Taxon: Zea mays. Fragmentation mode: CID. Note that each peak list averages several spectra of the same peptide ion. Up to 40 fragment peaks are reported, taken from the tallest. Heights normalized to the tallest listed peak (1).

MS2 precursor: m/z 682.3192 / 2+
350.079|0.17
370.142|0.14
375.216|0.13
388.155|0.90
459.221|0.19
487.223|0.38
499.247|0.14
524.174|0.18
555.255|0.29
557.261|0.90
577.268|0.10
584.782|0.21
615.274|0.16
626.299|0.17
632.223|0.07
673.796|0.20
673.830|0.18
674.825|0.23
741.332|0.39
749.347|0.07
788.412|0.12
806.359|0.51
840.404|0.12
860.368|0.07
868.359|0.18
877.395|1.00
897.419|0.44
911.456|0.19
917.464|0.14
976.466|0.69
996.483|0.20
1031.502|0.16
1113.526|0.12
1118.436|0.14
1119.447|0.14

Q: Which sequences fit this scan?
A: SYHVAGQDMEVK
P(correct): 0.99

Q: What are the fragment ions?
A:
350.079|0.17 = unknown
370.142|0.14 = b3-18
375.216|0.13 = y3
388.155|0.90 = b3
459.221|0.19 = a4
487.223|0.38 = b4
499.247|0.14 = unknown
524.174|0.18 = unknown
555.255|0.29 = unknown
557.261|0.90 = y10^2
577.268|0.10 = unknown
584.782|0.21 = unknown
615.274|0.16 = b6
626.299|0.17 = unknown
632.223|0.07 = unknown
673.796|0.20 = prec-17^2
673.830|0.18 = unknown
674.825|0.23 = unknown
741.332|0.39 = unknown
749.347|0.07 = y6
788.412|0.12 = unknown
806.359|0.51 = y7
840.404|0.12 = unknown
860.368|0.07 = y8-17
868.359|0.18 = unknown
877.395|1.00 = y8
897.419|0.44 = unknown
911.456|0.19 = unknown
917.464|0.14 = unknown
976.466|0.69 = y9
996.483|0.20 = unknown
1031.502|0.16 = unknown
1113.526|0.12 = y10
1118.436|0.14 = b10
1119.447|0.14 = b10 isotope

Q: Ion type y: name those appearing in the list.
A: y3, y6, y7, y8, y9 and y10.

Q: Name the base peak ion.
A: Ion: y8. m/z: 877.395. Corresponds to the last 8 residues (AGQDMEVK), charge 1+.

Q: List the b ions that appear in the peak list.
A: b3, b4, b6 and b10.